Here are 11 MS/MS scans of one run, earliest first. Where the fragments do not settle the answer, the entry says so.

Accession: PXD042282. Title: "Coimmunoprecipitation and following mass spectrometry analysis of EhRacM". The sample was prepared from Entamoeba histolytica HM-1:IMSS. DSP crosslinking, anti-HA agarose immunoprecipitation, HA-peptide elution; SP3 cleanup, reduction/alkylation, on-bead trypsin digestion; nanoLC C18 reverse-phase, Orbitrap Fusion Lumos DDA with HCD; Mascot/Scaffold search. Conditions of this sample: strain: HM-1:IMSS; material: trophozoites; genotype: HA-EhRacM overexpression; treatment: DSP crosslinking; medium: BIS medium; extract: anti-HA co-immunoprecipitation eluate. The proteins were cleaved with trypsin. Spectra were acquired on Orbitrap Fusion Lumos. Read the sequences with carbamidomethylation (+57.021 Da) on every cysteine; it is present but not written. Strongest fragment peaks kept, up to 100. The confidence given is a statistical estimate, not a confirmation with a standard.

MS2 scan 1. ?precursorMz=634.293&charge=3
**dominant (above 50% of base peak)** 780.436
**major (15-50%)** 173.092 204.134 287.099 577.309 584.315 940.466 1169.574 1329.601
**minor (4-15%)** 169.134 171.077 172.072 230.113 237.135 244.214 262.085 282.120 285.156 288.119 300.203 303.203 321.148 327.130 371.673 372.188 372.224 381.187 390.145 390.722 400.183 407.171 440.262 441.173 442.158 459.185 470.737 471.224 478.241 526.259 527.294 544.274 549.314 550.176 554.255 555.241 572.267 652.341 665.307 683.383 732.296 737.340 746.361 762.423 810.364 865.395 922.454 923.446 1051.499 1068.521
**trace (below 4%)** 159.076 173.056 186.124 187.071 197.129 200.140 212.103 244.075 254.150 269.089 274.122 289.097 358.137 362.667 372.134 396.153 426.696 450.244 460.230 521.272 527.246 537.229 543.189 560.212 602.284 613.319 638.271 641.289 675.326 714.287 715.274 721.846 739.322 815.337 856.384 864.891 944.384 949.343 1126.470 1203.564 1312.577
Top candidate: TAN[+0.9840]GNICTQCPVGSHVGK
Certainty: 99%
Mods: deamidation on N3
Calculated monoisotopic mass: 1899.8567 Da
Ions assigned: 159.076 (internal-AN[+0.9840]-28); 169.134 (internal-PV-28); 172.072 (internal-GN); 173.056 (internal-N[+0.9840]G); 173.092 (b2); 186.124 (y2-18); 187.071 (internal-AN[+0.9840]); 197.129 (internal-PV); 204.134 (y2); 212.103 (internal-TQ-18); 230.113 (internal-TQ); 237.135 (internal-HV); 244.075 (internal-CT-18); 254.150 (internal-PVG); 262.085 (internal-CT); 274.122 (internal-IC); 282.120 (internal-GSH); 285.156 (internal-GNI); 287.099 (internal-N[+0.9840]GN); 288.119 (b3); 289.097 (internal-QC); 303.203 (y3); 327.130 (b4-18); 358.137 (internal-AN[+0.9840]GN); 372.134 (internal-CTQ-18); 381.187 (internal-VGSH); 390.145 (internal-CTQ); 390.722 (y8(2+)); 400.183 (internal-N[+0.9840]GNI); 440.262 (y4); 441.173 (b5-18); 442.158 (b5-17); 459.185 (b5); 470.737 (y9(2+)); 478.241 (internal-PVGSH); 527.294 (y5); 544.274 (a6); 550.176 (internal-CTQC); 554.255 (b6-18); 555.241 (b6-17); 572.267 (b6); 577.309 (internal-PVGSHV); 584.315 (y6); 665.307 (y12(2+)); 683.383 (y7); 714.287 (b7-18); 715.274 (b7-17); 721.846 (y13(2+)); 732.296 (b7); 762.423 (y8-18); 780.436 (y8); 815.337 (b8-18); 856.384 (y16-17(2+)); 864.891 (y16(2+)); 865.395 (y16(2+) 13C); 922.454 (y9-18); 923.446 (y9-17); 940.466 (y9); 944.384 (b9-17); 1051.499 (y10-17); 1068.521 (y10); 1169.574 (y11); 1312.577 (y12-17); 1329.601 (y12)

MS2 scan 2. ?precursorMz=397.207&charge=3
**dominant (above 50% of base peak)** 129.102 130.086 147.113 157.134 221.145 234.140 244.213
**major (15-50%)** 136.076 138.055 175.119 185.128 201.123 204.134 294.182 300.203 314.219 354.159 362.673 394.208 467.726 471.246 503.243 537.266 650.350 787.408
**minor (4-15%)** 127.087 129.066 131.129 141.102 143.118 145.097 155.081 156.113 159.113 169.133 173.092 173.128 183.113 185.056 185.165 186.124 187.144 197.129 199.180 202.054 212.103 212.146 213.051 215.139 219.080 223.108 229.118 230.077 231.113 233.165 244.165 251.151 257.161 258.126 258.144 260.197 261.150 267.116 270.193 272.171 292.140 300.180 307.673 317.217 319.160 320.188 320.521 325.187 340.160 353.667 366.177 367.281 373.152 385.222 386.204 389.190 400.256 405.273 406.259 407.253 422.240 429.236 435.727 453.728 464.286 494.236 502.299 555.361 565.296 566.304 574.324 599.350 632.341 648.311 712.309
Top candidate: ALAM[+15.9949]HLN[+0.9840]GAFK
Certainty: 99%
Mods: oxidation on M4 and deamidation on N7
Calculated monoisotopic mass: 1188.5961 Da
Ions assigned: 129.102 (y1-18); 130.086 (y1-17); 147.113 (y1); 157.134 (a2); 183.113 (y3(2+)); 185.128 (b2); 294.182 (y2); 366.177 (internal-HLN[+0.9840]); 394.208 (y7(2+)); 422.240 (y4); 435.727 (y8-64(2+)); 467.726 (y8(2+)); 471.246 (y9-64(2+)); 503.243 (y9(2+)); 537.266 (y5); 650.350 (y6); 787.408 (y7)

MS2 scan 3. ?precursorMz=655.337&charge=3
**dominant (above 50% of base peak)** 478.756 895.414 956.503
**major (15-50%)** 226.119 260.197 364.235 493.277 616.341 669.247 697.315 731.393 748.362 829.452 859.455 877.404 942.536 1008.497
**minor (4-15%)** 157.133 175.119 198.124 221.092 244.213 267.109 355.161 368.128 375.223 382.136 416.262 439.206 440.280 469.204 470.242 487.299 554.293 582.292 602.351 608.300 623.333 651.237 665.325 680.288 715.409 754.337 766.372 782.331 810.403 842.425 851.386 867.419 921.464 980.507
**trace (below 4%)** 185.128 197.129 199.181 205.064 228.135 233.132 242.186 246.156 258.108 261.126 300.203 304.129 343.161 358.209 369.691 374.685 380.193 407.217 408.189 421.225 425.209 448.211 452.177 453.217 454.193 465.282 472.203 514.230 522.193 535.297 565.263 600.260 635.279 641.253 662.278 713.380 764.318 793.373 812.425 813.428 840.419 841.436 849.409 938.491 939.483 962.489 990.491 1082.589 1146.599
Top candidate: IIHEN[+0.9840]GTEIPQENIDIK
Certainty: 99%
Mods: deamidation on N5
Calculated monoisotopic mass: 1962.9898 Da
Ions assigned: 198.124 (internal-PQ-28); 199.181 (a2); 226.119 (internal-PQ); 228.135 (internal-NI); 242.186 (y2-18); 258.108 (internal-QE); 260.197 (y2); 267.109 (internal-HE); 343.161 (internal-NID); 355.161 (internal-PQE); 364.235 (b3); 374.685 (b7-18(2+)); 375.223 (y3); 380.193 (internal-IHE); 382.136 (internal-HEN[+0.9840]); 421.225 (y7-18(2+)); 439.206 (b8-18(2+)); 448.211 (b8(2+)); 465.282 (a4); 469.204 (internal-PQEN); 470.242 (y8-17(2+)); 472.203 (internal-ENID); 478.756 (y8(2+)); 493.277 (b4); 535.297 (y9(2+)); 602.351 (y5); 608.300 (b5); 665.325 (b6); 697.315 (internal-PQENID); 713.380 (y6-18); 731.393 (y6); 748.362 (b7-18); 766.372 (b7); 841.436 (y7-18); 842.425 (y7-17); 859.455 (y7); 867.419 (a8); 877.404 (b8-18); 895.414 (b8); 938.491 (y8-18); 939.483 (y8-17); 956.503 (y8); 980.507 (a9); 990.491 (b9-18); 1008.497 (b9)

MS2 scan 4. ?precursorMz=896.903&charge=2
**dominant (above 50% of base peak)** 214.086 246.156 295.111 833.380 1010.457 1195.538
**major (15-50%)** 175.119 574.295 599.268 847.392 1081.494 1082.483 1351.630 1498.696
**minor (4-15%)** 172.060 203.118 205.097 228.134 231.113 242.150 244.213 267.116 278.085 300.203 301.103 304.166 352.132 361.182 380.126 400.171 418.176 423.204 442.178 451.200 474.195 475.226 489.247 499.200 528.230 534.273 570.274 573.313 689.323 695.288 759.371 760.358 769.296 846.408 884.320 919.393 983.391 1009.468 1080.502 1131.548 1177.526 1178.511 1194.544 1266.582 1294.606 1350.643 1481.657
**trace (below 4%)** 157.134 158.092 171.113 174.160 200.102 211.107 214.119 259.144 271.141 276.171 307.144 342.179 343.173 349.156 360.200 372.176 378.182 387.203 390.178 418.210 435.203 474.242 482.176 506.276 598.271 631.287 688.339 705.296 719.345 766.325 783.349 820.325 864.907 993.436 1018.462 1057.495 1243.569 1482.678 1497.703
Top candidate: FM[+15.9949]FGVNAYSADVNN[+0.9840]AR
Certainty: 85%
Competing matches: FM[+15.9949]FGVNAYSADVN[+0.9840]NAR [10%]
Positional isomers that this scan does not fully resolve.
Mods: oxidation on M2 and deamidation on N14
Calculated monoisotopic mass: 1791.7886 Da
Ions assigned (first sequence): 158.092 (y1-17); 175.119 (y1); 205.097 (internal-FG); 214.119 (internal-VN); 231.113 (b2-64); 246.156 (y2); 267.116 (a2); 271.141 (internal-GVN); 295.111 (b2); 304.166 (internal-FGV); 342.179 (internal-GVNA); 343.173 (y3-18); 352.132 (internal-M[+15.9949]FG); 361.182 (y3); 378.182 (b3-64); 418.210 (internal-FGVN); 435.203 (b4-64); 442.178 (b3); 451.200 (internal-M[+15.9949]FGV); 475.226 (y4); 499.200 (b4); 534.273 (b5-64); 570.274 (a5); 574.295 (y5); 598.271 (b5); 689.323 (y6); 695.288 (b6-17); 760.358 (y7); 766.325 (b7-17); 783.349 (b7); 847.392 (y8); 864.907 (p-64(2+)); 993.436 (y9-17); 1010.457 (y9); 1081.494 (y10); 1177.526 (y11-18); 1178.511 (y11-17); 1195.538 (y11); 1294.606 (y12); 1351.630 (y13); 1481.657 (y14-17); 1498.696 (y14)

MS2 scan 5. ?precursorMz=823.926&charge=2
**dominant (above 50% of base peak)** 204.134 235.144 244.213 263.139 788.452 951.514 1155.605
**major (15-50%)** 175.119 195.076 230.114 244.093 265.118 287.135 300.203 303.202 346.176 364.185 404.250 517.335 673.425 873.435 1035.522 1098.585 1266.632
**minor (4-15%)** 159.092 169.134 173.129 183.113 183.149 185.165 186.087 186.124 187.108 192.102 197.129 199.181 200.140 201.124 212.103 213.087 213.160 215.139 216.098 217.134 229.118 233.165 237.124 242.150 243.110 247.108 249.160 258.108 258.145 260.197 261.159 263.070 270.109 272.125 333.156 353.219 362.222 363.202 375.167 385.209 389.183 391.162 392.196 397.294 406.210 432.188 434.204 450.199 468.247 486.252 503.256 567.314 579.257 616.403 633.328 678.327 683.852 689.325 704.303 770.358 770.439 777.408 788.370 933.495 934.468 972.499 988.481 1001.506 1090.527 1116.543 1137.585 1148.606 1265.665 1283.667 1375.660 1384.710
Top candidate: VYTQGFYN[+0.9840]GVLTVGK
Certainty: 99%
Mods: deamidation on N8
Calculated monoisotopic mass: 1645.8352 Da
Ions assigned: 173.129 (internal-TV-28); 183.113 (internal-TV-18); 185.165 (internal-VL-28); 186.087 (internal-QG); 186.124 (y2-18); 187.108 (y2-17); 197.129 (internal-LT-18); 201.124 (internal-TV); 204.134 (y2); 212.103 (internal-TQ-18); 213.160 (internal-VL); 215.139 (internal-LT); 230.114 (internal-TQ); 235.144 (a2); 237.124 (internal-YT-28); 247.108 (internal-YT-18); 258.145 (internal-TVG); 263.139 (b2); 265.118 (internal-YT); 272.125 (internal-N[+0.9840]GV); 287.135 (internal-TQG); 303.202 (y3); 333.156 (internal-QGF); 346.176 (b3-18); 364.185 (b3); 385.209 (internal-N[+0.9840]GVL); 404.250 (y4); 434.204 (internal-TQGF); 450.199 (internal-YTQG); 517.335 (y5); 616.403 (y6); 633.328 (y12-18(2+)); 673.425 (y7); 678.327 (b6-18); 683.852 (y13-18(2+)); 770.439 (y8-18); 788.452 (y8); 951.514 (y9); 1098.585 (y10); 1137.585 (y11-18); 1155.605 (y11); 1266.632 (y12-17); 1283.667 (y12); 1384.710 (y13)

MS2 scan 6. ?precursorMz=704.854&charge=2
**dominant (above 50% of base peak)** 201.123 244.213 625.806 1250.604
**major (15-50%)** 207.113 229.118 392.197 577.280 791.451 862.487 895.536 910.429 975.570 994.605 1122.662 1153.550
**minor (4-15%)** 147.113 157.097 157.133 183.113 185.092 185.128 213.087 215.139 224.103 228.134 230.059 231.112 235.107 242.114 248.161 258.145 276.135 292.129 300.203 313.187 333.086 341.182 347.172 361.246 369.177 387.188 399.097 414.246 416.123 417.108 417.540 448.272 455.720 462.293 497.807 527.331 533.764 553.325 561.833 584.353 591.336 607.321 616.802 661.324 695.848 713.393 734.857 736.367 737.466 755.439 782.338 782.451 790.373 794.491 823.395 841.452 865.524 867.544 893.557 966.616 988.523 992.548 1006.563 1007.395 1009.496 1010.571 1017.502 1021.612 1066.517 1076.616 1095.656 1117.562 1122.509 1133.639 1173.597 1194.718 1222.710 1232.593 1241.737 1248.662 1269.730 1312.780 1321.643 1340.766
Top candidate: CN[+0.9840]GTLASIETLTK
Certainty: 90%
Mods: deamidation on N2
Calculated monoisotopic mass: 1407.6915 Da
Ions assigned: 147.113 (y1); 248.161 (y2); 333.086 (b3); 361.246 (y3); 416.123 (b4-18); 417.108 (b4-17); 462.293 (y4); 591.336 (y5); 695.848 (p-18(2+)); 791.451 (y7); 862.487 (y8); 975.570 (y9); 1076.616 (y10); 1133.639 (y11); 1248.662 (y12)

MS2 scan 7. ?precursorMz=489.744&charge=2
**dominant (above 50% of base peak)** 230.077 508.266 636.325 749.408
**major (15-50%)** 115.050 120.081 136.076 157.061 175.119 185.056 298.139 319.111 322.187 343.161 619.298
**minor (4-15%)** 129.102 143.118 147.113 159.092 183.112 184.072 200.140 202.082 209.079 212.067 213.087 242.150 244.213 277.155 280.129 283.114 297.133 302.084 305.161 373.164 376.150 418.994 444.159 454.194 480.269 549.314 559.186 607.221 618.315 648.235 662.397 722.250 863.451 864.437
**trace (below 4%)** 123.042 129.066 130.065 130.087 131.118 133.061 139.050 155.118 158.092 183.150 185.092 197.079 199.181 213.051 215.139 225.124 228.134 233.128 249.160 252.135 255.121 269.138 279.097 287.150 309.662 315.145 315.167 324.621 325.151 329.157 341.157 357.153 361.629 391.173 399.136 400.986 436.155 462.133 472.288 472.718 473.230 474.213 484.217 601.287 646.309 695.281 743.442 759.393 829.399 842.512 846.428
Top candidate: NN[+0.9840]LQWFR
Certainty: 65%
Competing matches: N[+0.9840]NLQWFR [35%]
Positional isomers that this scan does not fully resolve.
Ions assigned (first sequence): 120.081 (F immonium); 158.092 (y1-17); 159.092 (W immonium); 175.119 (y1); 202.082 (a2); 212.067 (b2-18); 213.051 (b2-17); 230.077 (b2); 242.150 (internal-LQ); 287.150 (internal-QW-28); 305.161 (y2-17); 315.145 (internal-QW); 315.167 (a3); 322.187 (y2); 325.151 (b3-18); 343.161 (b3); 454.194 (b4-17); 508.266 (y3); 618.315 (y4-18); 619.298 (y4-17); 636.325 (y4); 749.408 (y5); 864.437 (y6)

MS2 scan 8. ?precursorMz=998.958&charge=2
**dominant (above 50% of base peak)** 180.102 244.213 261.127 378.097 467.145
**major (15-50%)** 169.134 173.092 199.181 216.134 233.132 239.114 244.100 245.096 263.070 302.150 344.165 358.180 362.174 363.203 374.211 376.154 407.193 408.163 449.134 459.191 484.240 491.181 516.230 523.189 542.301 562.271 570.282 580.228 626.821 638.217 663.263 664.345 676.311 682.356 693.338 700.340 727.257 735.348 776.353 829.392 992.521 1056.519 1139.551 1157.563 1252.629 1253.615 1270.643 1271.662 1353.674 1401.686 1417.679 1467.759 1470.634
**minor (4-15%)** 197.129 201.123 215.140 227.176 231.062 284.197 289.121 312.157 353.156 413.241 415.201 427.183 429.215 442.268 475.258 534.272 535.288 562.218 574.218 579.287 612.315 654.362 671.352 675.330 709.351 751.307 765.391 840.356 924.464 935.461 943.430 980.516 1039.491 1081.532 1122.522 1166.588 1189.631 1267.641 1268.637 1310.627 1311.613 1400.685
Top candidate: ATFSKFM[+15.9949]NLTLMLM[+31.9898]DDA
Certainty: 75%
Competing matches: ATFSKFM[+15.9949]NLTLM[+31.9898]LMDDA [10%]
Positional isomers that this scan does not fully resolve.
Ions assigned (first sequence): 173.092 (b2); 302.150 (b3-18); 363.203 (internal-FSK); 407.193 (b4); 408.163 (internal-MLM[+31.9898]); 442.268 (internal-NLTL); 523.189 (internal-MLM[+31.9898]D); 535.288 (b5); 570.282 (b10-18(2+)); 579.287 (b10(2+)); 626.821 (b11-18(2+)); 654.362 (a6); 664.345 (b6-18); 682.356 (b6); 727.257 (y6); 765.391 (b7-64); 829.392 (b7); 840.356 (y7); 943.430 (b8); 992.521 (b9-64); 1039.491 (b9-17); 1056.519 (b9); 1139.551 (b10-18); 1157.563 (b10); 1252.629 (b11-18); 1253.615 (b11-17); 1270.643 (b11); 1401.686 (b12)

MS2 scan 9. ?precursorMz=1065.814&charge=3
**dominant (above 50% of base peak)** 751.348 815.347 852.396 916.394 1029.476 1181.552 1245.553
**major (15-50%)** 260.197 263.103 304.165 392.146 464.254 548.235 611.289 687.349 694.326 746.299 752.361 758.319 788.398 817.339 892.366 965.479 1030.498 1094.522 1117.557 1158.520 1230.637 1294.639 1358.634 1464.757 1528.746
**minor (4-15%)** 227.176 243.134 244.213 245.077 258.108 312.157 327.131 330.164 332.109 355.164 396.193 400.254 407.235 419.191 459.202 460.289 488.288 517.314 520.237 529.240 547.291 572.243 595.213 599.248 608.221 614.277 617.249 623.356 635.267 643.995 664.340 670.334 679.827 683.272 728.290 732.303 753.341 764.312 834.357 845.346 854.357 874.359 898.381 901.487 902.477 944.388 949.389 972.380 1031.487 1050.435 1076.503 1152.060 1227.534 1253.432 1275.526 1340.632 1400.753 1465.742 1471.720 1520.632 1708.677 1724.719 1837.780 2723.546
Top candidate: GVFDESEQGTNQNGGFGLLSELTGMM[+31.9898]GM[+15.9949]LK
Certainty: 55%
Competing matches: GVFDESEQGTNQNGGFGLLSELTGM[+31.9898]MGM[+15.9949]LK [35%]
Positional isomers that this scan does not fully resolve.
Ions assigned (first sequence): 227.176 (internal-LL); 243.134 (internal-EL); 245.077 (internal-DE); 258.108 (internal-EQ); 260.197 (y2); 263.103 (internal-FD); 304.165 (b3); 312.157 (internal-LSE-18); 330.164 (internal-LSE); 332.109 (internal-DES); 392.146 (internal-FDE); 400.254 (y4-64); 407.235 (y3); 419.191 (b4); 464.254 (y4); 520.237 (a5); 548.235 (b5); 614.277 (y11-18(2+)); 635.267 (b6); 679.827 (y12(2+)); 694.326 (y6-64); 746.299 (b7-18); 751.348 (y7-64); 758.319 (y6); 764.312 (b7); 815.347 (y7); 852.396 (y8-64); 874.359 (b8-18); 892.366 (b8); 898.381 (y8-18); 916.394 (y8); 949.389 (b9); 965.479 (y9-64); 1029.476 (y9); 1050.435 (b10); 1094.522 (y10-64); 1158.520 (y10); 1181.552 (y11-64); 1227.534 (y11-18); 1245.553 (y11); 1294.639 (y12-64); 1340.632 (y12-18); 1358.634 (y12); 1471.720 (y13); 1520.632 (b15); 1528.746 (y14); 1724.719 (b17)

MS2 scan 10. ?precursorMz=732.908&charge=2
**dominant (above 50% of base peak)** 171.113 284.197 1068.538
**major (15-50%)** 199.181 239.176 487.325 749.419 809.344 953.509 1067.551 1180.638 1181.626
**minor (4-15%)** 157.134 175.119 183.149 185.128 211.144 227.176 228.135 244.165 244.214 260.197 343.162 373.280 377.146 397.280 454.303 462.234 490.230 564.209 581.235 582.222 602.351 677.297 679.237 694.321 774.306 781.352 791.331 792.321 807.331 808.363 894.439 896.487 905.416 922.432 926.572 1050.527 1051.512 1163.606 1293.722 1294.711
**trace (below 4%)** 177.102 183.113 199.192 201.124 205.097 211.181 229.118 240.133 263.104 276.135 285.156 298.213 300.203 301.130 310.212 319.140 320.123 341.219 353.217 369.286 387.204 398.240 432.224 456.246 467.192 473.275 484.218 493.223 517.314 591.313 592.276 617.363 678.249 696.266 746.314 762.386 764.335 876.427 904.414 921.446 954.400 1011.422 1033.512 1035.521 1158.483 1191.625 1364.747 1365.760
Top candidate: VAIIN[+0.9840]GFFDNILK
Certainty: 99%
Mods: deamidation on N5
Calculated monoisotopic mass: 1463.8024 Da
Ions assigned: 157.134 (internal-AI-28); 171.113 (b2); 177.102 (internal-GF-28); 185.128 (internal-AI); 199.181 (internal-II-28); 201.124 (internal-IN[+0.9840]-28); 205.097 (internal-GF); 227.176 (internal-II); 228.135 (internal-NI); 229.118 (internal-IN[+0.9840]); 260.197 (y2); 263.104 (internal-FD); 284.197 (b3); 298.213 (internal-AII); 320.123 (internal-N[+0.9840]GF); 341.219 (internal-NIL); 343.162 (internal-DNI); 369.286 (a4); 373.280 (y3); 377.146 (internal-FDN); 397.280 (b4); 456.246 (internal-DNIL); 467.192 (internal-N[+0.9840]GFF); 487.325 (y4); 490.230 (internal-FDNI); 591.313 (y10(2+)); 602.351 (y5); 749.419 (y6); 896.487 (y7); 953.509 (y8); 1050.527 (y9-18); 1051.512 (y9-17); 1068.538 (y9); 1163.606 (y10-18); 1181.626 (y10); 1294.711 (y11)

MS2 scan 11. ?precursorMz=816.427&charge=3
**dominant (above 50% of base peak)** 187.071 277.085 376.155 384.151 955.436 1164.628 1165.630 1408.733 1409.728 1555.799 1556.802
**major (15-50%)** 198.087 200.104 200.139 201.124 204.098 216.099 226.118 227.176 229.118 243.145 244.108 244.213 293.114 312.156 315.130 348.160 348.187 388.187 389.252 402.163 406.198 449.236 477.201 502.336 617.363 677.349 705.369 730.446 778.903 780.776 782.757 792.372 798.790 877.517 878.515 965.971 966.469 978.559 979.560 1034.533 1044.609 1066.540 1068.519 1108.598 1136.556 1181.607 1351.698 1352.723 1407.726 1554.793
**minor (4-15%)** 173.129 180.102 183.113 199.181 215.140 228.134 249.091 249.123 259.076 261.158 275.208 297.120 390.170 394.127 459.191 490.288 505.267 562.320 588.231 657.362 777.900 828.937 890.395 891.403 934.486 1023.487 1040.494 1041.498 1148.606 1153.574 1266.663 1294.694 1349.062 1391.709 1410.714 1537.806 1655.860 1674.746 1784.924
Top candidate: IN[+0.9840]GIIDQNNGILILYDDITSNK
Certainty: 65%
Competing matches: INGIIDQNN[+0.9840]GILILYDDITSNK [25%]; INGIIDQN[+0.9840]NGILILYDDITSNK [5%]
Positional isomers that this scan does not fully resolve.
Ions assigned (first sequence): 201.124 (a2); 229.118 (b2); 243.145 (y2-18); 261.158 (y2); 348.187 (y3); 449.236 (y4); 562.320 (y5); 677.349 (y6); 792.372 (y7); 955.436 (y8); 1023.487 (b10-17); 1040.494 (b10); 1041.498 (b10 13C); 1068.519 (y9); 1136.556 (b11-17); 1153.574 (b11); 1181.607 (y10); 1266.663 (b12); 1294.694 (y11)